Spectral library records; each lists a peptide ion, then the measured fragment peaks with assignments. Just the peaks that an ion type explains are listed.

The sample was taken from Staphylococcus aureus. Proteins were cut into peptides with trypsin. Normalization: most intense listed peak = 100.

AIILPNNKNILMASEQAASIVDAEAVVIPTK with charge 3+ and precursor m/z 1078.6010
229.09 4 internal NN
230.15 4 y2-H2O
245.13 4 internal LM
248.16 12 y2
298.21 55 b3
327.20 6 y3-H2O
345.14 6 internal SEQ
345.21 100 y3
387.15 4 internal DAEA
399.22 3 internal IVDA
411.30 18 b4
416.18 9 internal ASEQ
454.24 5 internal PNNK
458.30 40 y4
546.34 5 b10²⁺
546.84 5 b10²⁺ iso1
557.37 15 y5
602.88 8 b11²⁺
656.44 6 y6
668.40 6 b12²⁺
668.90 6 b12²⁺ iso1
681.37 7 internal PNNKNI
703.92 6 b13²⁺
727.47 6 y7
738.92 3 b14-NH3²⁺
797.45 11 y16-H2O²⁺
856.50 6 y8
875.98 4 b16²⁺
911.50 16 b17²⁺
912.00 20 b17²⁺ iso1
927.54 8 y9
947.02 4 b18²⁺
978.58 9 b9
981.54 3 b19-H2O²⁺
982.03 6 b19-NH3²⁺
1038.57 6 b20-NH3²⁺
1042.58 21 y10
1091.67 20 b10
1141.65 45 y11
1204.75 19 b11
1254.74 12 y12
1335.78 12 b12
1341.76 28 y13
1403.75 5 y27-NH3²⁺
1406.84 12 b13
1412.79 28 y14
1483.82 14 y15
1493.84 5 b14
1611.90 3 y16
1612.89 5 y16 iso1
1622.90 9 b15
Est. probability: 0.99

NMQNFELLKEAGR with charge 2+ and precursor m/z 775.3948
120.08 50 F immonium
175.12 12 y1
218.10 42 a2
232.14 15 y2
243.11 12 internal QN
246.09 31 b2
262.12 12 internal NF
303.18 27 y3
374.15 34 b3
432.22 54 y4
560.32 42 y5
644.34 44 y11-NH3²⁺
652.85 45 y11²⁺
673.40 44 y6
718.38 29 y12²⁺
766.88 18 parent-NH3²⁺
786.48 48 y7
915.52 66 y8
1062.59 47 y9
1159.61 16 y10-NH3
1176.64 100 y10
1287.68 19 y11-NH3
1304.70 48 y11
Est. probability: 0.99

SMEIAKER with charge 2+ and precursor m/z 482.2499
84.08 7 K-NH3 immonium
86.10 16 L/I immonium
102.06 9 E immonium
104.05 9 M immonium
112.09 2 R-NH3 immonium
175.12 20 y1
191.09 100 a2
200.14 3 internal AK
215.14 7 internal EI-CO
219.08 52 b2
233.10 4 internal ME-CO
243.14 3 internal EI
261.09 8 internal ME
304.16 8 y2
308.69 8 y5²⁺
348.12 36 b3
364.21 27 y6-H2O²⁺
373.21 10 y6²⁺
432.26 19 y3
438.73 14 y7²⁺
473.24 4 parent-H2O²⁺
503.29 59 y4
599.35 3 y5-NH3
616.38 47 y5
727.41 3 y6-H2O
745.42 57 y6
Est. probability: 0.99

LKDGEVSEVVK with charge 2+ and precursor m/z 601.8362
84.08 18 K-NH3 immonium
86.10 18 L/I immonium
102.05 1 E immonium
129.10 100 y1-H2O
130.09 6 y1-NH3
147.11 14 y1
225.16 2 b2-NH3
242.19 11 b2
246.18 7 y2
298.14 2 internal EVS-H2O
302.10 3 internal DGE
316.15 3 internal EVS
339.20 1 b3-H2O
345.25 3 y3
357.21 6 b3
401.17 2 internal DGEV
415.22 2 y8-NH3²⁺
474.29 2 y4
536.78 4 y10-NH3²⁺
543.28 2 b5
545.29 24 y10²⁺
561.32 5 y5
592.83 1 parent-H2O²⁺
642.35 2 b6
660.39 5 y6
789.44 2 y7
846.46 12 y8
858.42 3 b8
929.49 1 a9
943.48 3 y9-H2O
957.50 4 b9
961.48 44 y9
1056.57 2 b10
1089.59 2 y10
Est. probability: 0.99